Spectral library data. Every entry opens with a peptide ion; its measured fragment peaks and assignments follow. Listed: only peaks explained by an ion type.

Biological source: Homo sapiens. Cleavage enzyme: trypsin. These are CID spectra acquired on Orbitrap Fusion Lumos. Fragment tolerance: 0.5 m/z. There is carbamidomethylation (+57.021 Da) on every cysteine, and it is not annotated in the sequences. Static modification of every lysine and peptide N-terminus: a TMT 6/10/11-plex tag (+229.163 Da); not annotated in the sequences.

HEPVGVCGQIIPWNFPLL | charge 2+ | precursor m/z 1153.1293
489.2 3 y4
496.2 3 b2
653.8 4 b10²⁺
848.4 3 b6
869.3 5 y7-NH3
886.4 41 y7
887.4 22 y7+i
909.1 10 b14²⁺
982.6 52 b15²⁺
999.4 5 y8
1088.0 14 b17²⁺
1193.5 3 b9
1306.5 11 b10
1307.5 8 b10+i
1419.6 100 b11
1420.6 79 b11+i
1702.7 4 b13
1703.7 4 b13+i
1816.7 3 b14
1817.7 4 b14+i
ID confidence: secure

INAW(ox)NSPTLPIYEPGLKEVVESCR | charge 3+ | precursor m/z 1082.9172
422.1 9 y3
457.2 8 b2
730.3 12 b4
749.2 9 y6
751.9 100 y11²⁺
844.3 14 b5
897.9 12 y13²⁺
931.3 29 b6
932.3 12 b6+i
1003.0 57 y15²⁺
1129.4 14 b8
1158.7 28 y18²⁺
1202.2 14 y19²⁺
1242.5 33 b9
1243.5 21 b9+i
1249.7 10 b18²⁺
1259.3 14 y20²⁺
1348.7 12 y9 or b20²⁺
1360.4 11 y21²⁺
1396.0 8 y22²⁺
1413.7 17 b21²⁺
1452.8 30 y23²⁺ or b11
1502.6 44 y11
1503.6 32 y11+i
1744.7 20 b13
1745.7 20 b13+i
ID confidence: probable